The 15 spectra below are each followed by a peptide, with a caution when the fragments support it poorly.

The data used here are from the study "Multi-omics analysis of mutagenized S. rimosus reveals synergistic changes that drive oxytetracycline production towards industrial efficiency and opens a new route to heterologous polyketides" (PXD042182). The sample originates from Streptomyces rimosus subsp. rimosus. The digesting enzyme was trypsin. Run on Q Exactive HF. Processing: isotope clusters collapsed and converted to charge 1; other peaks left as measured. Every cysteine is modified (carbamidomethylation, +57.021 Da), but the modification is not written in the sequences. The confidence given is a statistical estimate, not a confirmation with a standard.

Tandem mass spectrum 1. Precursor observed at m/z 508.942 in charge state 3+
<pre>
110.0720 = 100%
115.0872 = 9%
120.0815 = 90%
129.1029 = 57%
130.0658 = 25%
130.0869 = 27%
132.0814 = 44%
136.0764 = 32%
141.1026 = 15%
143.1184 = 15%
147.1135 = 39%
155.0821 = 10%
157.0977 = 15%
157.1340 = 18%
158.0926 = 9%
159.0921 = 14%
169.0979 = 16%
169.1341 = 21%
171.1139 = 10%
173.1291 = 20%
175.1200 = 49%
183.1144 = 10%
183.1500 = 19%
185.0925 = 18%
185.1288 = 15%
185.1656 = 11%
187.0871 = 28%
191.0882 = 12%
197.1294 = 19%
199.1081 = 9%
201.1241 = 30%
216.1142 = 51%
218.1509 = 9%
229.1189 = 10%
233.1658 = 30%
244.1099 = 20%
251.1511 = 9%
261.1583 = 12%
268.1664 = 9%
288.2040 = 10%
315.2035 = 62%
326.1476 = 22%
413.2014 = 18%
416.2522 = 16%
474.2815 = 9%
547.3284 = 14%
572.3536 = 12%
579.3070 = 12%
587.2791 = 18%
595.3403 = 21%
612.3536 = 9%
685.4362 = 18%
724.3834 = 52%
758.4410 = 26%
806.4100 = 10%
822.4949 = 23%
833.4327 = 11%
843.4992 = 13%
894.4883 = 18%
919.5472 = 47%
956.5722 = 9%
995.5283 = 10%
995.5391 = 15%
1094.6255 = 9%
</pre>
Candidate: GWSTHINSLLTPAK
Match probability: 99%
Peak identities: y1 (147.1135), y2 (218.1509), y3 (315.2035), y4 (416.2522), y8 (843.4992), y9 (956.5722), y10^2 (547.3284), b2 (244.1099), y1-H2O (129.1029), y1-NH3 (130.0869), y2-NH3 (201.1241), a2 (216.1142), STH internal (326.1476), Imm-H (110.0720), Imm-W (159.0921)

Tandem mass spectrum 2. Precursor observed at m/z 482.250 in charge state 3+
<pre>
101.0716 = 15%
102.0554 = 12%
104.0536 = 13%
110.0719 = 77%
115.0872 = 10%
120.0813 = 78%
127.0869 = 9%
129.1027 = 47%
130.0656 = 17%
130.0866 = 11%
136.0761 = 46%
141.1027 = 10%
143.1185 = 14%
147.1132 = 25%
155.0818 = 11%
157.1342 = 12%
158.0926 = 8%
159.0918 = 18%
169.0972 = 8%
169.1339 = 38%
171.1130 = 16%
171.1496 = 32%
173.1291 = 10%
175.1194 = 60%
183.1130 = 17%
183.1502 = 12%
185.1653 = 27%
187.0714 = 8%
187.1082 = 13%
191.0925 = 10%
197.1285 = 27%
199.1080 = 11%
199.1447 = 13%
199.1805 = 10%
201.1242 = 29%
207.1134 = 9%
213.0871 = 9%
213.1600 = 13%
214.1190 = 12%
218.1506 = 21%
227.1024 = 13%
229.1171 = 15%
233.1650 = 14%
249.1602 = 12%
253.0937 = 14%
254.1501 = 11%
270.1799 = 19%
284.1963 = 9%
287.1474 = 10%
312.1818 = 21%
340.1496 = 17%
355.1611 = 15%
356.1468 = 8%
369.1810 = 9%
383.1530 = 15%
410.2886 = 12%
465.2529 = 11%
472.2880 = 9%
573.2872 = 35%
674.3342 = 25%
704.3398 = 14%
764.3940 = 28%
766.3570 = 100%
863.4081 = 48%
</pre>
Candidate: GGVIMDVVTPEEAK
Match probability: 90%
Peak identities: y1 (147.1132), y2 (218.1506), y5 (573.2872), y5^2 (287.1474), y6 (674.3342), b3 (214.1190), y1-H2O (129.1027), y1-NH3 (130.0866), y2-NH3 (201.1242), Imm-E (102.0554), Imm-M (104.0536)

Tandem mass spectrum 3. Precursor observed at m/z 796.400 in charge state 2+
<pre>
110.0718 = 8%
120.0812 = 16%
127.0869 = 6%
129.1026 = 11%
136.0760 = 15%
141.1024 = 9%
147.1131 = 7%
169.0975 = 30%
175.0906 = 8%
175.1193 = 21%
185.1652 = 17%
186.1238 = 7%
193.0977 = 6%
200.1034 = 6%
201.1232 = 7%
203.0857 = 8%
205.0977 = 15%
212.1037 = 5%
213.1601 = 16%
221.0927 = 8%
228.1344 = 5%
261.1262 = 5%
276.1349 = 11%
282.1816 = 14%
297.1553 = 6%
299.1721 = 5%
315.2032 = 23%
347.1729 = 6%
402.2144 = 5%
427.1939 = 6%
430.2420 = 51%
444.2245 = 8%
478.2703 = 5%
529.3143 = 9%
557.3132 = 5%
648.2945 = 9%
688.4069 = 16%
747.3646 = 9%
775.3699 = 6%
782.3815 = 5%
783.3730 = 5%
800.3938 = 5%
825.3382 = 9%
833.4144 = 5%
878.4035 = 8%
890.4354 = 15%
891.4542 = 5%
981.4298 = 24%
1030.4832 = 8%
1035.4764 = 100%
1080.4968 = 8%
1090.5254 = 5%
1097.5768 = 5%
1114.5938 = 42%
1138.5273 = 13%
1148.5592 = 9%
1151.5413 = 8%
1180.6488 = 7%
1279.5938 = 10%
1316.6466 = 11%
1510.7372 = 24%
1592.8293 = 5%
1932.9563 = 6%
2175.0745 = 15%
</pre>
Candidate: AMFGAPNNTPLYPAK
Match probability: 90%
Peak identities: y1 (147.1131), y3 (315.2032), y4 (478.2703), y6 (688.4069), y10 (1114.5938), b2 (203.0857), y1-H2O (129.1026), y2-NH3 (201.1232), y10-NH3 (1097.5768), a2 (175.0906), Imm-F (120.0812), Imm-Y (136.0760)

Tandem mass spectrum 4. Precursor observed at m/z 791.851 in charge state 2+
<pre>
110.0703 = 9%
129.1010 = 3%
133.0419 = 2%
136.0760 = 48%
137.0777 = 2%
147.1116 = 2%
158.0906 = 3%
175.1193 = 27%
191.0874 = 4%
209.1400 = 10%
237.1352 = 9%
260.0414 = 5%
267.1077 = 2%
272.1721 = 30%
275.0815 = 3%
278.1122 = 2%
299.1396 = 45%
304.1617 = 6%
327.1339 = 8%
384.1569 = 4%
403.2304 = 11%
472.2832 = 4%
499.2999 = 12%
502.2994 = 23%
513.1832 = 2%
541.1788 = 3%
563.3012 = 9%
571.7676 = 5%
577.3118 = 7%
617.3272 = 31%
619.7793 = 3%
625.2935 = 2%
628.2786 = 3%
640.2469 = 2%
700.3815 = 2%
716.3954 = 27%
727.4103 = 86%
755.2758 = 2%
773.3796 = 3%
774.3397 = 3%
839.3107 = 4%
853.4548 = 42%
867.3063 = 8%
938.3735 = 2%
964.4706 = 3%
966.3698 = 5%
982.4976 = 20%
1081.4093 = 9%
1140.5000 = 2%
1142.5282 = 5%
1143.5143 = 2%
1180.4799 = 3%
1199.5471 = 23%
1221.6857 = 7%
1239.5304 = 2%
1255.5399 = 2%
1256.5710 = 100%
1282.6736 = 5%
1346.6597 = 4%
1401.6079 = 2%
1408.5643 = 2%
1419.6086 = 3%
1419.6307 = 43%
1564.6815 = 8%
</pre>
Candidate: YYGGCEHVDVVER
Match probability: 99%
Peak identities: y1 (175.1193), y2 (304.1617), y3 (403.2304), y4 (502.2994), y5 (617.3272), y6 (716.3954), y7 (853.4548), y8 (982.4976), y9 (1142.5282), y9^2 (571.7676), y10 (1199.5471), y11 (1256.5710), y12 (1419.6307), b2 (327.1339), b3 (384.1569), b7 (867.3063), b9 (1081.4093), b10 (1180.4799), y1-NH3 (158.0906), y11-H2O^2 (619.7793), a2 (299.1396), a7 (839.3107), HV-CO internal (209.1400), HV internal (237.1352), EH internal (267.1077), GGC internal (275.0815), YGG internal (278.1122), Imm-H (110.0703), Imm-C(cam) (133.0419), Imm-Y (136.0760), Imm-Y 13C (137.0777)

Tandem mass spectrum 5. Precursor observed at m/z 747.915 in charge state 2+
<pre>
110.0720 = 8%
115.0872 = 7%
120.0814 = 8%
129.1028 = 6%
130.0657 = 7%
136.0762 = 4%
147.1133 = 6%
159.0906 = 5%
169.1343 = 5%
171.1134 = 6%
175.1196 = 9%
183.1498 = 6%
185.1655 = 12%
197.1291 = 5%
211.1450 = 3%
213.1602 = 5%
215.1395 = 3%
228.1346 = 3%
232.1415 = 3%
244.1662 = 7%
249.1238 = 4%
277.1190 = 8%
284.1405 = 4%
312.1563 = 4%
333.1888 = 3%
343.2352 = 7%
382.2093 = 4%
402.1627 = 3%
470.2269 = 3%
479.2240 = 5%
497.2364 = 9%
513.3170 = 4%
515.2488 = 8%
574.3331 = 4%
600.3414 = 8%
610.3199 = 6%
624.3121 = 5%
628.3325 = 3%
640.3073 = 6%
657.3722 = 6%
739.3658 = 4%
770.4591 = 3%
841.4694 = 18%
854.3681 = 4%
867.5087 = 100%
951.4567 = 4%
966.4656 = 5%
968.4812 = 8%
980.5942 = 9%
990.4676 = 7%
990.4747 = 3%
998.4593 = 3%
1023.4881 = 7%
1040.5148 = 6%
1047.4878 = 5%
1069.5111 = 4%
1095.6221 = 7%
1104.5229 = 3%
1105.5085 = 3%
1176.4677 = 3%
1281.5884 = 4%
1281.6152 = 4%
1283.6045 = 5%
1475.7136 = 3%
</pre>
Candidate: LGAGTDIPLGSPIAGR
Match probability: 99%
Peak identities: y1 (175.1196), y2 (232.1415), y5 (513.3170), y7 (657.3722), y8 (770.4591), y9 (867.5087), y10 (980.5942), y11 (1095.6221), b2 (171.1134), b6 (515.2488), b7 (628.3325), b5-H2O (382.2093), b6-H2O (497.2364), b7-H2O (610.3199), a7 (600.3414), IP-CO internal (183.1498), IP internal (211.1450)

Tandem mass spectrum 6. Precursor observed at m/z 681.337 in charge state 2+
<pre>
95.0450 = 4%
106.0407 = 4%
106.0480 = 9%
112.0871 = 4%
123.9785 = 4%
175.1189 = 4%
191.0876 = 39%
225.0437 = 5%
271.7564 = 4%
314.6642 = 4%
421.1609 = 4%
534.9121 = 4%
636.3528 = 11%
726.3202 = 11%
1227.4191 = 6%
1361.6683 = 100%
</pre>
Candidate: SRHETDHVPAGR
Match probability: 60%
Peak identities: y1 (175.1189), y6 (636.3528), b6 (726.3202), precursor (1361.6683), Imm-R-NH3 (112.0871)

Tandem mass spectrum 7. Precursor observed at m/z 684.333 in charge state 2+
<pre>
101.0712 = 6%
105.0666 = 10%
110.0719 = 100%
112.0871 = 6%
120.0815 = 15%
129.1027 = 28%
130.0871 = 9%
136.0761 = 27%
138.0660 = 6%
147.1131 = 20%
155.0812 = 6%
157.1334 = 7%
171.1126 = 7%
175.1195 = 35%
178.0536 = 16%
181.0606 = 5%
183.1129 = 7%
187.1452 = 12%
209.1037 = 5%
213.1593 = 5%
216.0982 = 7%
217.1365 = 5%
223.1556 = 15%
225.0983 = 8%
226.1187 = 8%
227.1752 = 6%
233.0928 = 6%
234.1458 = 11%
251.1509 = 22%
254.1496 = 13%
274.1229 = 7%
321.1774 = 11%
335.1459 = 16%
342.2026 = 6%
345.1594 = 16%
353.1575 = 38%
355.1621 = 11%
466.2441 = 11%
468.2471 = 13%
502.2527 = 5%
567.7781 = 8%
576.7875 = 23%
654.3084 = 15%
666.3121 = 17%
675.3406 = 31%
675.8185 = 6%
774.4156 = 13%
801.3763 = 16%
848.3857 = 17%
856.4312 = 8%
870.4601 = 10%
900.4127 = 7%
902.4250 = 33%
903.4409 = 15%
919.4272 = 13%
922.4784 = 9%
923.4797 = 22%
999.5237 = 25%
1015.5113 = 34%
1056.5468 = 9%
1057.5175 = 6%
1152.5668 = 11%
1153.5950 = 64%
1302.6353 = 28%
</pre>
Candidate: SQHLTFGEFSSK
Match probability: 99%
Peak identities: y1 (147.1131), y2 (234.1458), y3 (321.1774), y4 (468.2471), y6 (654.3084), y7 (801.3763), y8 (902.4250), y9 (1015.5113), y10 (1152.5668), y10^2 (576.7875), b2 (216.0982), b3 (353.1575), b4 (466.2441), b8 (900.4127), y1-H2O (129.1027), y1-NH3 (130.0871), y10-H2O^2 (567.7781), b3-H2O (335.1459), precursor-NH3^2 (675.8185), HL-CO internal (223.1556), HL internal (251.1509), Imm-Q (101.0712), Imm-H (110.0719), Imm-F (120.0815)

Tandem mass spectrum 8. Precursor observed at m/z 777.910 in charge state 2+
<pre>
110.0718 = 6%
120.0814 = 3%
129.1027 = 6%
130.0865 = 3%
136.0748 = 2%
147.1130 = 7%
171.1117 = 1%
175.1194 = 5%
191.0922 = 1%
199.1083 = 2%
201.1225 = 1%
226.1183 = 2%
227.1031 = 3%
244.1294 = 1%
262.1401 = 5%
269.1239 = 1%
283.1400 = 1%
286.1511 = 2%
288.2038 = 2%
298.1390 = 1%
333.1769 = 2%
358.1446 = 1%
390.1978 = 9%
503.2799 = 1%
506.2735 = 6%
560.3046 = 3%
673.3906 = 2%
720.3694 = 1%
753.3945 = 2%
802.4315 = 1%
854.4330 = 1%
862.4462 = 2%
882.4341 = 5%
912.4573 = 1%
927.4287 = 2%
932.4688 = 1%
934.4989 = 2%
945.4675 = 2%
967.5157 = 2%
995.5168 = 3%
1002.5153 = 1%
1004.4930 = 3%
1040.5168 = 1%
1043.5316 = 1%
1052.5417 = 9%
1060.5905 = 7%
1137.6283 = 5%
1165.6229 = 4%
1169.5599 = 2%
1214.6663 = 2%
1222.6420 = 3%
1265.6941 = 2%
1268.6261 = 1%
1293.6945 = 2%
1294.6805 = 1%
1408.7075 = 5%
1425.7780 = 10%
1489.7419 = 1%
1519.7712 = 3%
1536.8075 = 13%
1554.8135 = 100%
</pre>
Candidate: ERGPLAEELGIGADK
Match probability: 99%
Peak identities: y1 (147.1130), y2 (262.1401), y3 (333.1769), y4 (390.1978), y5 (503.2799), y6 (560.3046), y7 (673.3906), y8 (802.4315), y10 (1002.5153), y14 (1425.7780), b2 (286.1511), b7 (753.3945), b8 (882.4341), b9 (995.5168), b10 (1052.5417), b11 (1165.6229), b12 (1222.6420), b13 (1293.6945), b14 (1408.7075), y1-H2O (129.1027), y1-NH3 (130.0865), y2-H2O (244.1294), b2-NH3 (269.1239), a8 (854.4330), a9 (967.5157), a11 (1137.6283), a13 (1265.6941), precursor (1554.8135)

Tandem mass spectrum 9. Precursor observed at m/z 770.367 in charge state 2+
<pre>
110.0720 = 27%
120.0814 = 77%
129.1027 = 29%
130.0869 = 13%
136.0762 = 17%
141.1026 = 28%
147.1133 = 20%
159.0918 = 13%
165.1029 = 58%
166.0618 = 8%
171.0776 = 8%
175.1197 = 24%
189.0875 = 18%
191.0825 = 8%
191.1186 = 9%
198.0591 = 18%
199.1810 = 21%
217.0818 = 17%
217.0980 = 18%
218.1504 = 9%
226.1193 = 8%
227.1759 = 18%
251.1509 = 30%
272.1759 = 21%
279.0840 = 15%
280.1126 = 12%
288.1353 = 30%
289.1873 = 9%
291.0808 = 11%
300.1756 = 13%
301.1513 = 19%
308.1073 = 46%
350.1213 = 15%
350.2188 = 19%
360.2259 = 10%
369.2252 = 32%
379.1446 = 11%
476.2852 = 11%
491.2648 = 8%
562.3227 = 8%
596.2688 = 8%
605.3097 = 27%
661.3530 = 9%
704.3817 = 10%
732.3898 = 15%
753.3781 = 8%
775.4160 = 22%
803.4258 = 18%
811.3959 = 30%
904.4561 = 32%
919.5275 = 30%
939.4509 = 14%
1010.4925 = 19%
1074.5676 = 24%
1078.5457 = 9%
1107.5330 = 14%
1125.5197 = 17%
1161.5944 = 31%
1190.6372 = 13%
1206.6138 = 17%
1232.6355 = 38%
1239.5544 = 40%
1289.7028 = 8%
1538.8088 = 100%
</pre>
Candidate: FCASGLEAVNMAAAK
Match probability: 99%
Peak identities: y1 (147.1133), y2 (218.1504), y3 (289.1873), y4 (360.2259), y5 (491.2648), y6 (605.3097), y7 (704.3817), y8 (775.4160), y9 (904.4561), y11 (1074.5676), y12 (1161.5944), y13 (1232.6355), b2 (308.1073), b3 (379.1446), y1-H2O (129.1027), y1-NH3 (130.0869), a2 (280.1126), Imm-F (120.0814)

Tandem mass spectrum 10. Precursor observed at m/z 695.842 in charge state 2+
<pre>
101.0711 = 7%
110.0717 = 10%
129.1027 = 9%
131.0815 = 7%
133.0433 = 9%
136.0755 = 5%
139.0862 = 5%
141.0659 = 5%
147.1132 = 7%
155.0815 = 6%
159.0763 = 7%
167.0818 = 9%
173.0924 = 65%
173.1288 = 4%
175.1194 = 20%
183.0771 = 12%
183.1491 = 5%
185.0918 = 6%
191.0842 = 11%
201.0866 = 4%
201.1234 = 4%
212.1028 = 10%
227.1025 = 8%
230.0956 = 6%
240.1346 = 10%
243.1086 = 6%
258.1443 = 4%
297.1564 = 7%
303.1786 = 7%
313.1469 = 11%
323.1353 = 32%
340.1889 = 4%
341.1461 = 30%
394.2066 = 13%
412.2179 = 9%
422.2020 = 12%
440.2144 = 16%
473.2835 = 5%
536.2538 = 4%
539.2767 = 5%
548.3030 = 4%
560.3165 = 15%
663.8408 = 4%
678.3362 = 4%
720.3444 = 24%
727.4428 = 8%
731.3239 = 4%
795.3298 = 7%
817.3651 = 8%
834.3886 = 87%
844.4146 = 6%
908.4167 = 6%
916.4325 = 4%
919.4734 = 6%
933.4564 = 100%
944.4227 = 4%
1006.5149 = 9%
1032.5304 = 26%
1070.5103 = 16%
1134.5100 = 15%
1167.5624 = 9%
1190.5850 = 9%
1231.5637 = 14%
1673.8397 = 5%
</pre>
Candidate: EAGTVVNCSGLGAR
Match probability: 99%
Peak identities: y1 (175.1194), y3 (303.1786), y5 (473.2835), y6 (560.3165), y7 (720.3444), y8 (834.3886), y9 (933.4564), y10 (1032.5304), y12 (1190.5850), b2 (201.0866), y8-NH3 (817.3651), y9-NH3 (916.4325), b2-H2O (183.0771), b4-H2O (341.1461), b5-H2O (440.2144), b6-H2O (539.2767), a2 (173.0924), GT-CO internal (131.0815), GT-H2O internal (141.0659), GT internal (159.0763), TV-CO internal (173.1288), TV internal (201.1234), GTV-H2O internal (240.1346), GTV internal (258.1443), Imm-C(cam) (133.0433)

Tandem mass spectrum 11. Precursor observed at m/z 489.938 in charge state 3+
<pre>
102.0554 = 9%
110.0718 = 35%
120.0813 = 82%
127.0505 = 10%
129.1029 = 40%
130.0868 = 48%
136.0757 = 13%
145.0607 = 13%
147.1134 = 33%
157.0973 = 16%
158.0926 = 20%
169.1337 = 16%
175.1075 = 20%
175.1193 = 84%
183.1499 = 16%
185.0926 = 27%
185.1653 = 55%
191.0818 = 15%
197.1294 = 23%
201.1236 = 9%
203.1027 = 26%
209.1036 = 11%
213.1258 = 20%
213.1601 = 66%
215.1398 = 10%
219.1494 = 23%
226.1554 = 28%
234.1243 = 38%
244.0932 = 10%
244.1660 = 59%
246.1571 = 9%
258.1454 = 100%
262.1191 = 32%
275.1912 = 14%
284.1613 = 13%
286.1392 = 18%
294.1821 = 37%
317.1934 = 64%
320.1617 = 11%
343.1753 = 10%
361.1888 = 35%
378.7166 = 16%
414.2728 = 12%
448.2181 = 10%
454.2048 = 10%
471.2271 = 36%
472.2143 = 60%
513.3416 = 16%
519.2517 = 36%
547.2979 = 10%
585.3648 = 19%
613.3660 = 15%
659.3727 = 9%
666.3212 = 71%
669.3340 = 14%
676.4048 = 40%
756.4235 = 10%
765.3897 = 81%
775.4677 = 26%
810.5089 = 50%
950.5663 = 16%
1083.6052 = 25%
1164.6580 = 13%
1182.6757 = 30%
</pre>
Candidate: AHIAATFPLEQAAK
Match probability: 90%
Peak identities: y1 (147.1134), y6 (659.3727), y7 (756.4235), y7^2 (378.7166), b2 (209.1036), y1-H2O (129.1029), y1-NH3 (130.0868), y2-NH3 (201.1236), b6-H2O (547.2979), Imm-E (102.0554), Imm-H (110.0718), Imm-F (120.0813)

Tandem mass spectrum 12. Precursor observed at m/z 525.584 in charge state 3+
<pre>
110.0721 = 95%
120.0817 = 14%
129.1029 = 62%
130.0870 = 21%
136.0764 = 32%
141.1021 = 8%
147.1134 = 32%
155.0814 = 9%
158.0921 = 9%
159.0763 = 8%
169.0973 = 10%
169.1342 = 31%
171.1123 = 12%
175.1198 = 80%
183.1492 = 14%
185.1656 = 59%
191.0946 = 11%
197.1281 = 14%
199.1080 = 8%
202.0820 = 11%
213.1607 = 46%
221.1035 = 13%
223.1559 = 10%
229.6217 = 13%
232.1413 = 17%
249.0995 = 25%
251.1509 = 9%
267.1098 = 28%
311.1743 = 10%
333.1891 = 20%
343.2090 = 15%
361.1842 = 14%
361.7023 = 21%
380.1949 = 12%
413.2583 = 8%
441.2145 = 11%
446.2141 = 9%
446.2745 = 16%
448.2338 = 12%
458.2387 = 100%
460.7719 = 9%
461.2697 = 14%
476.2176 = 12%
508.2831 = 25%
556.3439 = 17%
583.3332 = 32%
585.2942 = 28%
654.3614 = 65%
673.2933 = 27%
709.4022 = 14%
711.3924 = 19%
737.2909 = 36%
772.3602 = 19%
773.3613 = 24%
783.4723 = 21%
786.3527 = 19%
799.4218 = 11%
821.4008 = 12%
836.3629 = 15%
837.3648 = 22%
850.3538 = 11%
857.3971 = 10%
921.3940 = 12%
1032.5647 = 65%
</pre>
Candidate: M(ox)GPAHGPEGAPVPADR
Match probability: 85%
Peak identities: y1 (175.1198), y3 (361.1842), y4 (458.2387), y4^2 (229.6217), y6 (654.3614), b9 (850.3538), b10 (921.3940), y1-NH3 (158.0921), y4-NH3 (441.2145), b5-CH4SO (446.2141), b9-CH4SO (786.3527), b10-CH4SO (857.3971), Imm-H (110.0721)

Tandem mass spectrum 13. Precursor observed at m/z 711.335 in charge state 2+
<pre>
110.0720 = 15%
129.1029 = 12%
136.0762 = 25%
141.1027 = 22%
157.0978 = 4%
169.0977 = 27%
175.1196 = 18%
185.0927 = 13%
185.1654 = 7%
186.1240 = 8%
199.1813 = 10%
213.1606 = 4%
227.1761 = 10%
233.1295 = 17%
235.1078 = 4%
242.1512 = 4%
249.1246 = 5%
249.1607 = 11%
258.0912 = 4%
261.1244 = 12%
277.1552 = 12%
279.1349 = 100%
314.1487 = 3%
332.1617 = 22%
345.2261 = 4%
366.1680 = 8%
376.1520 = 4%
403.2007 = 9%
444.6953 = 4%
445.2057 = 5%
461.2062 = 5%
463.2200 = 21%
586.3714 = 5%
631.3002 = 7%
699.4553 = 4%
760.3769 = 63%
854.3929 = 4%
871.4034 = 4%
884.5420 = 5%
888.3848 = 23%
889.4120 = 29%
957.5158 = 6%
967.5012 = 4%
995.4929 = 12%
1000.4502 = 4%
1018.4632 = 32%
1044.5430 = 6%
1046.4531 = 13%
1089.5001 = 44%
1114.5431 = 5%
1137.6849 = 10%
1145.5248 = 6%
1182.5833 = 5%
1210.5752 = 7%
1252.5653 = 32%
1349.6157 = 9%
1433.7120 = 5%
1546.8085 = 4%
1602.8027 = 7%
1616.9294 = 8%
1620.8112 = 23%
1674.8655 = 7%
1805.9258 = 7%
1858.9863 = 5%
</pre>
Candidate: APYAEEPTNWSR selected as M+1
Match probability: 90%
Peak identities: y1 (175.1196), y6 (760.3769), y7 (889.4120), y8 (1018.4632), y9 (1089.5001), y10 (1252.5653), y11 (1349.6157), b2 (169.0977), b3 (332.1617), b4 (403.2007), y7-H2O (871.4034), y8-H2O (1000.4502), b3-H2O (314.1487), a2 (141.1027), PY-CO internal (233.1295), YA internal (235.1078), PY internal (261.1244), PYAE internal (461.2062), Imm-Y (136.0762)

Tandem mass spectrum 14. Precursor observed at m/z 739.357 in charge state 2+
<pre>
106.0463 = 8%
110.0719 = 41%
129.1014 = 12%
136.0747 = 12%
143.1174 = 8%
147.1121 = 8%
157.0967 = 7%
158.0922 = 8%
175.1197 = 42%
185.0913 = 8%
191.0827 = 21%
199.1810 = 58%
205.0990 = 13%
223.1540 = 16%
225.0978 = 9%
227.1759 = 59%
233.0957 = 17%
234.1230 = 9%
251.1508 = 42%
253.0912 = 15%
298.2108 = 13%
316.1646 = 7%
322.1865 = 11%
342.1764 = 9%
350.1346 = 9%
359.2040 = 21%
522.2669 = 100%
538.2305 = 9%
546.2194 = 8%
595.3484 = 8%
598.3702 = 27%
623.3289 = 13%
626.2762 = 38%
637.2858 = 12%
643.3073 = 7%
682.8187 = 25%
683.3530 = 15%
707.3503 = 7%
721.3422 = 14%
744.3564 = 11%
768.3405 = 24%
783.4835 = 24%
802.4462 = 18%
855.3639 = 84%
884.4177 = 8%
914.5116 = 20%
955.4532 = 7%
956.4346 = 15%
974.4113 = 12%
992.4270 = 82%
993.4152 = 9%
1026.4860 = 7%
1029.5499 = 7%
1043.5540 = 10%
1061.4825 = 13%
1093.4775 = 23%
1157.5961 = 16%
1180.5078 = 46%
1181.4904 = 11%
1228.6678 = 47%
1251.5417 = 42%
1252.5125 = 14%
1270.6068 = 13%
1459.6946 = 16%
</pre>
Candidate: LLASTHSMDYPSR
Match probability: 99%
Peak identities: y1 (175.1197), y3 (359.2040), y4 (522.2669), y6 (768.3405), y7 (855.3639), y8 (992.4270), y9 (1093.4775), y10 (1180.5078), y11 (1251.5417), y11^2 (626.2762), y12^2 (682.8187), b2 (227.1759), b3 (298.2108), y1-NH3 (158.0922), y3-NH3 (342.1764), y8-H2O (974.4113), y9-H2O^2 (538.2305), b12-H2O^2 (643.3073), a2 (199.1810), PS-CO internal (157.0967), PS internal (185.0913), HS internal (225.0978), Imm-H (110.0719), Imm-Y (136.0747)

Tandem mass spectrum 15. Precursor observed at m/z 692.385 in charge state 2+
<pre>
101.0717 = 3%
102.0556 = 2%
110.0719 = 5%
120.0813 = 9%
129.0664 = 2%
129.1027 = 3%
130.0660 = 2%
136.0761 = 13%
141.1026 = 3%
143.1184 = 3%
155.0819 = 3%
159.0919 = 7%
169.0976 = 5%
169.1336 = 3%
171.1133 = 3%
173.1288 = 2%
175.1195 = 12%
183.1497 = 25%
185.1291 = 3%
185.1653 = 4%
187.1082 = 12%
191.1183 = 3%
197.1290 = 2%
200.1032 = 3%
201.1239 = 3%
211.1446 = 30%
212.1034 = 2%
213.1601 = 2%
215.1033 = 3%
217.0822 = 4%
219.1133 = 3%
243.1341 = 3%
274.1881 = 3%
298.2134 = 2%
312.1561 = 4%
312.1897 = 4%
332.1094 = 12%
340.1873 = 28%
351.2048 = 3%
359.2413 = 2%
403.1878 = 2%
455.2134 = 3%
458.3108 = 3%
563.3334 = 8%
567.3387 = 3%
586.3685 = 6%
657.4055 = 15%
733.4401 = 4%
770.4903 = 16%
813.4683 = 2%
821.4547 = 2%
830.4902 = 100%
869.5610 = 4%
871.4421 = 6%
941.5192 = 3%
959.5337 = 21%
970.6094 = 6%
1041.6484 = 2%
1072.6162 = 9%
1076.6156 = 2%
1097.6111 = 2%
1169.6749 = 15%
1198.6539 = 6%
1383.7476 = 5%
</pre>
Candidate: DVPLEPGLGFAIR
Match probability: 99%
Peak identities: y1 (175.1195), y3 (359.2413), y5 (563.3334), y7 (733.4401), y8 (830.4902), y9 (959.5337), y10 (1072.6162), y11 (1169.6749), b2 (215.1033), b3 (312.1561), y8-NH3 (813.4683), y9-H2O (941.5192), a2 (187.1082), GL-CO internal (143.1184), PG internal (155.0819), VP-CO internal (169.1336), GL internal (171.1133), PL-CO internal (183.1497), AI internal (185.1291), FA-CO internal (191.1183), VP internal (197.1290), PL internal (211.1446), FA internal (219.1133), LE internal (243.1341), PLE internal (340.1873), Imm-E (102.0556), Imm-F (120.0813)